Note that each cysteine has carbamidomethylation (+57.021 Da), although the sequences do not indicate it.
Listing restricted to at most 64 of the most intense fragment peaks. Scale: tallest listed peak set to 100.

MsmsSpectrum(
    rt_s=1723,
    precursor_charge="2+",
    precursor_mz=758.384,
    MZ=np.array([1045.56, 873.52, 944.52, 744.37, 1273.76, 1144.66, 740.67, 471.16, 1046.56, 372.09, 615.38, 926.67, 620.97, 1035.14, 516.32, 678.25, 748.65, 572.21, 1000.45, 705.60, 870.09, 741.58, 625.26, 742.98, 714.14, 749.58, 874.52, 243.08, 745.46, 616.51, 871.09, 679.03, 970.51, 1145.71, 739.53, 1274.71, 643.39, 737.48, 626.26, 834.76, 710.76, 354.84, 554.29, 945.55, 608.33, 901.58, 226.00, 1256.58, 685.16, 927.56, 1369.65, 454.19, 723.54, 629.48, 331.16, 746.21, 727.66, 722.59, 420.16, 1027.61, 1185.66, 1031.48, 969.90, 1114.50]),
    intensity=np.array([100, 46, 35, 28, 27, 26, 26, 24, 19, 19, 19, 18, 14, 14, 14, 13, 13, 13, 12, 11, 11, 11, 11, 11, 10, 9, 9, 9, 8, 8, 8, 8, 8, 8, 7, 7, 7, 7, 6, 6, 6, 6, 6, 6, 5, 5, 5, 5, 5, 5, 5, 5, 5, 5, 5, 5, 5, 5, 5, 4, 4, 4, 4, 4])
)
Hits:
1. NQEVTAEEVNAALK, probability 99%
Chemical formula: C63H106N18O25
Cleavages seen: 12 of 13
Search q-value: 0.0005
Source protein: Glyceraldehyde-3-phosphate dehydrogenase 1 (gapA, P09124)
Residues: 249-262
Measured neutral mass: 1514.753 Da
Fragment matches: b2-17 (226.00) | b2 (243.08) | y3 (331.16) | b3 (372.09) | b4-17 (454.19) | b4 (471.16) | y5 (516.32) | b5-18 (554.29) | b5 (572.21) | y6 (615.38) | y6 M+1 (616.51) | b6-18 (625.26) | b6 (643.39) | y7 (744.37) | y7 M+1 (745.46) | y8 (873.52) | y8 M+1 (874.52) | y9 (944.52) | y9 M+1 (945.55) | b9 (1000.45) | y10-18 (1027.61) | y10 (1045.56) | y10 M+1 (1046.56) | b10 (1114.50) | y11 (1144.66) | y11 M+1 (1145.71) | b11 (1185.66) | b12 (1256.58) | y12 (1273.76) | y12 M+1 (1274.71) | b13 (1369.65)

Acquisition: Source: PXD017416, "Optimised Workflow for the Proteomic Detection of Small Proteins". Source organism: Bacillus subtilis subsp. subtilis str. 168. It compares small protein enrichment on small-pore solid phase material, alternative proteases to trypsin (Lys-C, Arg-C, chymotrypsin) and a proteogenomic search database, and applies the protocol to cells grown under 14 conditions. Sample details: strain: 168 trp+; material: cells (intracellular proteins); extract: Lys-C digest; method: LTQ Orbitrap Elite, CID. Protease used: trypsin. Fragmented using CID. MS2 resolution: low (0.5 m/z tolerance).